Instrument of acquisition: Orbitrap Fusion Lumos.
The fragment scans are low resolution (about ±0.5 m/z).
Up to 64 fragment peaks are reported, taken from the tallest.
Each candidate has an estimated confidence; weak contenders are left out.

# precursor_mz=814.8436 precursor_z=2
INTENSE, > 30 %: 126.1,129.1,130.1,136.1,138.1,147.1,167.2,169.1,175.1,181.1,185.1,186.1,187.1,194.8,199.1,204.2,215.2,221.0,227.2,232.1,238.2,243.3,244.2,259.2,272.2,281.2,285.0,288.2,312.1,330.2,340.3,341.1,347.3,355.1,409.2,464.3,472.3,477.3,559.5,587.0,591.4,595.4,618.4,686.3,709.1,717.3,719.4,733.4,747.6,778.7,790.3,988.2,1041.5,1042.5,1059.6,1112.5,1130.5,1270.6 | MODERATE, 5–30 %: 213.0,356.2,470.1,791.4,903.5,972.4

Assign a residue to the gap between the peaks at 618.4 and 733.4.
That is a gap of 115.0, so it matches aspartate (D) (residue mass 115.0).

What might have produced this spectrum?
LESAASS[Phospho]LGDQEEGR
Certainty: fairly high
Runners-up: LESAAS[Phospho]SLGDQEEGR - very low

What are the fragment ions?
175.1 [y1] | 215.2 [a2] | 232.1 [y2] | 243.3 [b2] | 312.1 [b3-H2O] | 330.2 [b3] | 472.3 [b5] | 618.4 [y5] | 733.4 [y6] | 790.3 [y7] | 791.4 [y7 13C] | 903.5 [y8] | 972.4 [y9-H3PO4] | 1041.5 [b11-H3PO4] | 1042.5 [b11-H3PO4 13C] | 1059.6 [y10-H3PO4] | 1130.5 [y11-H3PO4]